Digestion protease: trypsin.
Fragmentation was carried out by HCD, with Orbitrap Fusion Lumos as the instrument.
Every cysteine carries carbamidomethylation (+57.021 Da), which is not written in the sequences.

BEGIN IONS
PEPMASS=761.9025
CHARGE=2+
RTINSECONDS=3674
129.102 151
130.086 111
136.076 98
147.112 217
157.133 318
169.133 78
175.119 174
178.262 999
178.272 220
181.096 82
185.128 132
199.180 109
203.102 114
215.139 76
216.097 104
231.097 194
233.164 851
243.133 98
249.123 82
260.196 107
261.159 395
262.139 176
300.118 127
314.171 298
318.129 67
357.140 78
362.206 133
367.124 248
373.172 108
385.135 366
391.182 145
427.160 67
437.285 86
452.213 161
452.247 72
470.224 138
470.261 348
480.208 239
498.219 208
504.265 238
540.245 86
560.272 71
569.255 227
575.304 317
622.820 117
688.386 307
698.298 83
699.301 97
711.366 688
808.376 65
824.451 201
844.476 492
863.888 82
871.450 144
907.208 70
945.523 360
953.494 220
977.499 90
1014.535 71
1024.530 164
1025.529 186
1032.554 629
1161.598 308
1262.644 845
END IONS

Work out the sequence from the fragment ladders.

The precursor sits at m/z 761.9025 with charge 2+, so the neutral mass is 1521.790 Da.

Series: y; read from: C-terminus; start: water plus a proton (19.018):
y1 147.112: +128.094 = K
y2 262.139: +115.027 = D
y3 391.182: +129.043 = E
y4 504.265: +113.083 = L/I
y5 575.304: +71.039 = A
y6 688.386: +113.082 = L/I
y 844.476: +156.090 = a mass that would fit R, or G + V
y 945.523: +101.047 = T
y 1032.554: +87.031 = S
y 1161.598: +129.044 = E
y 1262.644: +101.046 = T
Final y -> MH+: 260.15 = a mass that would fit F + L/I

The b ions, taken from the N-terminus, build up from a proton (1.007):
b2 261.159: +260.152 = a mass that would fit F + L/I
b3 362.206: +101.047 = T

Combined: <gap 260.152>TEST<gap 156.090>LALEDK. These steps give only the mass of each gap. Any L could be I.

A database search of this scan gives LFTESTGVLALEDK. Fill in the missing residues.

LF weighs 260.152, for the gap of 260.152.
GV weighs 156.090, for the gap of 156.090.
The whole peptide comes to 1521.793 Da, against 1521.790 measured.

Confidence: 99%
Matched peaks: 147.112 = y1 | 262.139 = y2 | 391.182 = y3 | 504.265 = y4 | 575.304 = y5 | 688.386 = y6 | 844.476 = y8 | 945.523 = y9 | 1032.554 = y10 | 1161.598 = y11 | 1262.644 = y12 | 261.159 = b2 | 362.206 = b3 | 129.102 = y1-H2O | 130.086 = y1-NH3 | 373.172 = y3-H2O | 1014.535 = y10-H2O | 622.820 = y12-H2O(2+) | 560.272 = b5-H2O | 233.164 = a2 | 157.133 = int(LA-CO) | 185.128 = int(LA) | 203.102 = int(TE-CO) | 215.139 = int(LE-CO) | 231.097 = int(TE) | 243.133 = int(LE) | 249.123 = int(FT) | 300.118 = int(TES-H2O) | 314.171 = int(ALE) | 318.129 = int(TES)